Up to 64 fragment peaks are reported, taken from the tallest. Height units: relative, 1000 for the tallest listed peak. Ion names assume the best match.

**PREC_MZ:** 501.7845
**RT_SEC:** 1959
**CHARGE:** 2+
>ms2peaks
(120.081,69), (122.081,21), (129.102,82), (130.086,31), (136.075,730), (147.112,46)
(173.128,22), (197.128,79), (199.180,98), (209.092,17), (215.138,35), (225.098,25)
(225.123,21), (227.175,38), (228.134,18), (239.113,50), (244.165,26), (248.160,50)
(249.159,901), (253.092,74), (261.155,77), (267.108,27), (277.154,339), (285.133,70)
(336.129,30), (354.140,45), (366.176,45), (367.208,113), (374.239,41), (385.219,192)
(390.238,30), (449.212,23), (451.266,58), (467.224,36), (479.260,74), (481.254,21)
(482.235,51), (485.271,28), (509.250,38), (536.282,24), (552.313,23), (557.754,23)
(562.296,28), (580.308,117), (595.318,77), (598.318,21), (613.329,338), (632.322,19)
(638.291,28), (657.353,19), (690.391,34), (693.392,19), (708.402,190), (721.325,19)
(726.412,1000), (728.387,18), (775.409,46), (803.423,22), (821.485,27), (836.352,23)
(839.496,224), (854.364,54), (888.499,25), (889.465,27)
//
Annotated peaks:
- y(1) +K, 147.112
- y(2) +T, 248.160
- y(3) +H, 385.219
- y(5) +ID, 613.329
- y(6) +L, 726.412
- y(7) +L, 839.496
- b(2) +YL, 277.154
- b(3) +L, 390.238
- y(1)-H2O, 129.102
- y(1)-NH3, 130.086
- y(3)-H2O, 367.208
- y(4)-H2O, 482.235
- y(5)-H2O, 595.318
- y(6)-H2O, 708.402
- y(7)-H2O, 821.485
- a(2), 249.159
- internal LL-CO, 199.180
- internal DH-CO, 225.098
- internal LL, 227.175
- internal HT, 239.113
- internal DH, 253.092
- internal DHT-H2O, 336.129
- internal DHT, 354.140
- internal IDH, 366.176
- internal IDHT, 467.224
- internal LIDH, 479.260
- immonium Y, 136.075
First choice: YLLIDHTK (99%)
Chemical formula: C47H75N11O13 | Theoretical neutral mass: 1001.5546 Da | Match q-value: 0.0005 | Organism: Staphylococcus aureus | Order taken from the database: I4-D5

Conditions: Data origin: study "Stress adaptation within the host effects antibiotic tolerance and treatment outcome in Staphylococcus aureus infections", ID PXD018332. Biological source: Staphylococcus aureus. The sample: extract: insoluble protein fraction, trypsin digest. Cleavage enzyme: trypsin. MS used: Q Exactive.